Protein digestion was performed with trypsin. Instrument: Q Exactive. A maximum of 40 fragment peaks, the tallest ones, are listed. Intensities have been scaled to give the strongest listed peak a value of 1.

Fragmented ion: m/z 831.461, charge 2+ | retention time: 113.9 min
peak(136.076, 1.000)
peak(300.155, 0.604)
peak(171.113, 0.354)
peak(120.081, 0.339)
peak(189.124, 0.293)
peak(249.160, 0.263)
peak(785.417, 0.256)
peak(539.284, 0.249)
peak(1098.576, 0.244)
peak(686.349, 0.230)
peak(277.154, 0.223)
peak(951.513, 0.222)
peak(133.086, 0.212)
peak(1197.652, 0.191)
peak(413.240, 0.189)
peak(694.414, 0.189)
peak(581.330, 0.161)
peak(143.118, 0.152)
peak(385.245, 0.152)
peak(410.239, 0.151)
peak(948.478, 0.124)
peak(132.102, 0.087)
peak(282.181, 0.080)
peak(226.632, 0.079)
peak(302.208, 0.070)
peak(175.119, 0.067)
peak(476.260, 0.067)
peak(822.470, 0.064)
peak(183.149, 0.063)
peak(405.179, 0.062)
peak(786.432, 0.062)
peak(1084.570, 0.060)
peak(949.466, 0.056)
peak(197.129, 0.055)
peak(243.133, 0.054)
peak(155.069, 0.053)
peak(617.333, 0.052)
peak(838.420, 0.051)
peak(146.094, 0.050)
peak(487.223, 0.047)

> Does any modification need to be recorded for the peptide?
No, there is none to report.

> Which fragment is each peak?
120.081 Imm-F; 132.102 y1; 136.076 Imm-Y; 143.118 a2; 171.113 b2; 189.124 y2; 243.133 EI internal; 249.160 YL-CO internal; 277.154 YL internal; 282.181 IPA internal; 300.155 b3; 302.208 y3; 385.245 a4; 405.179 QEF internal; 410.239 PAIQ internal; 413.240 b4; 539.284 PAIQE internal; 581.330 b6; 686.349 PAIQEF internal; 694.414 b7; 822.470 b8; 951.513 b9; 1098.576 b10; 1197.652 b11

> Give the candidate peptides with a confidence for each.
IGEIPAIQEFVYLGL [0.99]

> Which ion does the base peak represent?
Ion Imm-Y is the peak at m/z 136.076: the immonium ion of tyrosine.